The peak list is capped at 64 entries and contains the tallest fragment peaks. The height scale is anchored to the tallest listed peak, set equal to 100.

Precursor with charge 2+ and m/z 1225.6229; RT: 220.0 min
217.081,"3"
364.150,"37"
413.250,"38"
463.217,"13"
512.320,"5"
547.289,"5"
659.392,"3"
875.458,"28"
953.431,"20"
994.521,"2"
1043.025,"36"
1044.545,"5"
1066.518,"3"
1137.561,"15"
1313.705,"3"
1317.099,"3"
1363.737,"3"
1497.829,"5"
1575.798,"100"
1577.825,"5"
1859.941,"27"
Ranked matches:
  SEFVKGGGIPDLIAIYQDASGNAK, probable
Formula: C109H172N28O36 | Calculated mass: 2449.2489 Da | Share of listed intensity explained: 74% | From protein: Ketol-acid reductoisomerase (NADP(+)) (ilvC, Q88DZ0) | Position in protein: 138-161 | Taxon: Pseudomonas putida
Fragment assignments:
217.081  b2
364.150  b3
463.217  b4
547.289  y6
875.458  b9
953.431  y9
994.521  y20^2
1066.518  y10
1137.561  y11
1313.705  b13
1363.737  y13
1497.829  b15
1575.798  y15
1859.941  y19

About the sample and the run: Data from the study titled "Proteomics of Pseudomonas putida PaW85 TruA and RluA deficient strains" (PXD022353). Sample from Pseudomonas putida KT2440. The sample: strain: PaW85 (KT2440 isogenic); material: whole cells; genotype: wild type; medium: M9 glucose + casamino acids; time: mid-log phase. For digestion, trypsin was used. The experiment used LTQ Orbitrap XL as its mass spectrometer.